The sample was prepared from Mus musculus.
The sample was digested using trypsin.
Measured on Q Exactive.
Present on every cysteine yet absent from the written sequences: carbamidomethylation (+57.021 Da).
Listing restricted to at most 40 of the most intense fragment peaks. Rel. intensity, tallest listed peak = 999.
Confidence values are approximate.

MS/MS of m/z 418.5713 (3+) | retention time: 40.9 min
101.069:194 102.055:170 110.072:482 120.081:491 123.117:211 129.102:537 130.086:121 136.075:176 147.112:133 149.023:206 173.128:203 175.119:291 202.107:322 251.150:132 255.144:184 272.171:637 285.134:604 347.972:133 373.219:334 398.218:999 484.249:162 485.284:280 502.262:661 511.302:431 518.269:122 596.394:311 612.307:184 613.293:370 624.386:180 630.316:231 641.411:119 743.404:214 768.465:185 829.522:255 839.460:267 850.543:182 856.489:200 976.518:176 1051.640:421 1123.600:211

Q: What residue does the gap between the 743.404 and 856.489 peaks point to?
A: The observed gap, 113.085, agrees with the residue mass of leucine or isoleucine (L/I), 113.084.

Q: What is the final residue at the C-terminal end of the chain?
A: Arginine, written R.

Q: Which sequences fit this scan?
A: LFHILQETPR
Confidence: confident, 99%

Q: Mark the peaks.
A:
  102.055 immonium E
  110.072 immonium H
  120.081 immonium F
  175.119 y1
  251.150 int HI
  255.144 y2-NH3
  272.171 y2
  285.134 int FH
  373.219 y3
  398.218 b3
  484.249 y4-H2O
  502.262 y4
  511.302 b4
  596.394 a5
  612.307 y5-H2O
  613.293 y5-NH3
  624.386 b5
  630.316 y5
  743.404 y6
  839.460 y7-NH3
  856.489 y7
  976.518 y8-NH3

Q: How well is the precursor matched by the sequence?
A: Using the theoretical m/z of 418.5715, one obtains an error of -0.6 ppm.

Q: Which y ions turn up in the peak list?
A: y1, y2, y3, y4, y5, y6 and y7.

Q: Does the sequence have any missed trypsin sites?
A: Zero missed sites.

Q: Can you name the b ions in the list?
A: b3, b4 and b5.